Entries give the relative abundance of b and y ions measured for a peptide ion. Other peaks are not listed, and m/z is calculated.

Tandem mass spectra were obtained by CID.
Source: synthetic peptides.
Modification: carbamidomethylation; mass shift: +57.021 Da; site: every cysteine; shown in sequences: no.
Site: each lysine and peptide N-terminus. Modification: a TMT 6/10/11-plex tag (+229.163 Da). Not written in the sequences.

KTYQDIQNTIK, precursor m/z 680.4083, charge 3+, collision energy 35
294.218 1 b1^2
344.742 2 b2^2
376.276 21 y1
426.273 4 b3^2
489.360 18 y2
490.302 12 b4^2
547.816 100 b5^2
587.428 2 b1
590.407 15 y3
604.358 23 b6^2
668.387 52 b7^2
688.476 2 b2
704.450 23 y4
725.409 28 b8^2
726.898 3 y10^2
775.933 19 b9^2
832.509 21 y5
851.539 1 b3
945.593 24 y6
979.598 2 b4
1060.620 3 y7
1094.625 4 b5
1188.679 1 y8
1207.709 5 b6
1335.767 1 b7

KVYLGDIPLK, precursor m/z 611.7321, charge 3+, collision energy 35
294.218 8 b1^2
343.752 4 b2^2
376.276 9 y1
425.284 14 b3^2
481.826 12 b4^2
489.360 6 y2
510.336 5 b5^2
567.850 100 b6^2
586.413 55 y3
587.428 15 b1
624.392 32 b7^2
672.918 4 b8^2
699.497 22 y4
729.460 3 b9^2
814.524 2 y5
871.545 5 y6
984.629 2 y7
1134.692 3 b6
1247.776 3 b7

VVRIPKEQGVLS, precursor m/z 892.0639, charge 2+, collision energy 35
329.239 6 b1
428.307 3 b2
576.405 7 b6^2
584.408 11 b3
600.363 10 y9^2
632.325 4 y6
640.926 30 b7^2
697.492 8 b4
704.956 22 b8^2
733.466 64 b9^2
783.001 81 b10^2
839.543 100 b11^2
1086.636 15 y8
1151.803 1 b6
1199.720 5 y9
1280.845 4 b7
1355.821 3 y10
1408.904 3 b8
1454.889 3 y11

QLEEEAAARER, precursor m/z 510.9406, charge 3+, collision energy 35
175.119 22 y1
230.635 5 y3^2
266.154 2 y4^2
301.672 5 y5^2
304.162 7 y2
337.191 100 y6^2
358.229 16 b1
401.712 71 y7^2
460.263 2 y3
466.233 42 y8^2
471.313 34 b2
530.755 1 y9^2
531.300 8 y4
587.297 17 y10^2
600.355 53 b3
602.337 8 y5
614.330 21 b9^2
673.374 5 y6
678.852 93 b10^2
729.398 50 b4
802.417 1 y7
858.441 44 b5
929.478 7 b6
931.459 1 y8
1000.515 3 b7

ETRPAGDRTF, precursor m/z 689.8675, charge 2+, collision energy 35
298.145 2 y5^2
359.213 20 b1
382.190 2 y7^2
423.235 52 y3
460.260 6 b2
478.754 22 b7^2
510.765 58 y9^2
538.262 3 y4
556.804 36 b8^2
595.283 5 y5
607.328 59 b9^2
616.362 100 b3
763.373 30 y7
784.451 1 b5
841.473 2 b6
956.500 72 b7
1020.522 12 y9

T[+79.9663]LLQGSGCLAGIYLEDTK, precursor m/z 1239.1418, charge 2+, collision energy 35
376.276 23 y1
411.184 9 b1
477.323 67 y2
524.268 11 b2
592.350 18 y3
619.845 11 y9^2
637.352 11 b3
676.387 8 y10^2
721.393 16 y4
756.402 5 y11^2
765.411 45 b4
784.913 11 y12^2
822.432 13 b5
828.429 4 y13^2
834.477 41 y5
856.940 4 y14^2
909.464 45 b6
920.969 8 y15^2
966.486 22 b7
977.511 30 y16^2
997.540 68 y6
1034.053 22 y17^2
1110.624 41 y7
1126.516 31 b8
1167.646 100 y8
1239.601 15 b9
1310.638 26 b10
1351.767 20 y10
1367.659 11 b11
1480.743 11 b12
1511.798 11 y11
1568.819 32 y12
1643.807 10 b13
1655.851 12 y13
1712.873 38 y14
1756.891 10 b14
1840.931 15 y15
1885.933 9 b15
1954.015 14 y16

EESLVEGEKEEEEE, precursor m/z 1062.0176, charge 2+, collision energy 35
359.213 15 b1
488.255 29 b2
575.287 25 b3
604.280 1 y8^2
688.371 49 b4
718.336 3 y10^2
730.406 26 b9^2
774.878 2 y11^2
787.440 55 b5
794.927 57 b10^2
818.394 2 y12^2
859.448 95 b11^2
882.915 3 y13^2
916.482 91 b6
923.970 69 b12^2
973.504 12 b7
988.491 76 b13^2
1021.489 57 y6
1102.547 28 b8
1150.531 8 y7
1207.553 100 y8
1336.595 58 y9
1435.664 38 y10
1459.804 6 b9
1548.748 13 y11
1588.847 2 b10
1635.780 29 y12
1717.890 1 b11
1764.823 16 y13

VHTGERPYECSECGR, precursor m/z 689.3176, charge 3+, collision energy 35
233.652 6 b2^2
312.687 2 b4^2
329.239 17 b1
377.208 5 b5^2
392.171 25 y3
449.163 1 y7^2
455.259 39 b6^2
466.298 11 b2
503.785 5 b7^2
521.214 4 y4
530.695 2 y8^2
567.345 5 b3
579.221 6 y9^2
585.317 6 b8^2
608.246 11 y5
624.367 7 b4
649.838 43 b9^2
657.272 100 y10^2
721.793 2 y11^2
729.854 5 b10^2
750.304 9 y12^2
753.409 12 b5
768.276 21 y6
773.370 5 b11^2
800.828 22 y13^2
837.891 63 b12^2
869.357 90 y14^2
897.319 10 y7
909.510 6 b6
917.906 6 b13^2
946.417 27 b14^2
1060.382 3 y8
1157.435 33 y9

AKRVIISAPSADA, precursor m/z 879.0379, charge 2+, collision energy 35
460.204 4 y5
570.405 4 b6^2
613.921 7 b7^2
649.440 9 b8^2
697.966 2 b9^2
741.482 6 b10^2
777.001 8 b11^2
814.566 1 b3
834.514 100 b12^2
1026.719 2 b5
1139.803 3 b6
1226.835 2 b7
1297.872 5 b8

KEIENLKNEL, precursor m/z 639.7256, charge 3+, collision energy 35
294.218 9 b1^2
358.739 100 b2^2
415.281 39 b3^2
480.290 96 y6^2
536.824 61 b5^2
544.811 4 y7^2
587.428 57 b1
593.366 30 b6^2
716.471 9 b2
732.445 39 y4
771.995 30 b7^2
829.016 13 b8^2
829.555 13 b3
845.529 26 y5
893.538 4 b9^2
958.597 13 b4
959.572 35 y6
1072.640 9 b5
1088.615 22 y7
1185.724 4 b6
1201.699 13 y8